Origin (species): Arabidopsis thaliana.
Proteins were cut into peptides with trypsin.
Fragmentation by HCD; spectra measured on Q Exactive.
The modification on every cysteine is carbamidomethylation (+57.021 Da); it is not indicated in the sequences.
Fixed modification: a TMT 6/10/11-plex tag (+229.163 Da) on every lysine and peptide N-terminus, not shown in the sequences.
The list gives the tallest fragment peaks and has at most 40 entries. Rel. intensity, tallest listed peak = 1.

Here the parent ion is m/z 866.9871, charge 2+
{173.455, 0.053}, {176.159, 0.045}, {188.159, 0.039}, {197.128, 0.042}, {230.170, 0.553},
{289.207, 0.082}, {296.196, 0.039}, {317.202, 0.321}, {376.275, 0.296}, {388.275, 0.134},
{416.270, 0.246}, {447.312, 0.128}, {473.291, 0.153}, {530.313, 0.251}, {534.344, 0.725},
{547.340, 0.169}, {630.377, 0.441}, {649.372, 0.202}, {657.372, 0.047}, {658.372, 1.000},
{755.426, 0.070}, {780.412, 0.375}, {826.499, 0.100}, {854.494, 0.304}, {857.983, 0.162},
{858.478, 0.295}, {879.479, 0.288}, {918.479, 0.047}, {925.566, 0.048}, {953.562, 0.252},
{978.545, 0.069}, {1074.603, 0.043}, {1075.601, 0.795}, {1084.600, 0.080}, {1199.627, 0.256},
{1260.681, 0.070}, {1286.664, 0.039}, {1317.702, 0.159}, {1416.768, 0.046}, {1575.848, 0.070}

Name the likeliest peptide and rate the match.
SVGGQPVVMDSAK (very high)

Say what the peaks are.
b5: 658.37
y8: 1075.60
y3: 534.34
cleaved tag: 230.17
a5: 630.38
y5: 780.41
b1: 317.20
b7: 854.49
y1: 376.28
p-NH3 2+: 858.48
y6: 879.48
b10: 1199.63
b8: 953.56
b4: 530.31
b2: 416.27
y4: 649.37
p-H2O 2+: 857.98
y11: 1317.70
b3: 473.29
a2: 388.28
y2: 447.31
a7: 826.50
a1: 289.21
b9: 1084.60
y10: 1260.68
b6: 755.43
y7: 978.55
a8: 925.57
y12: 1416.77
int PV: 197.13
b11: 1286.66
int PVV: 296.20

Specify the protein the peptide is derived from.
Glutamate-1-semialdehyde 2,1-aminomutase 2, chloroplastic (GSA2, Q42522), residues 75 to 87; the same sequence is also encoded elsewhere (other genes: 2).

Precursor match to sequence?
Theoretical m/z = 866.9870, thus error = +0.1 ppm.

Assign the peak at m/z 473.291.
m/z 473.291 represents b3, namely the first 3 residues (SVG), charge 1+.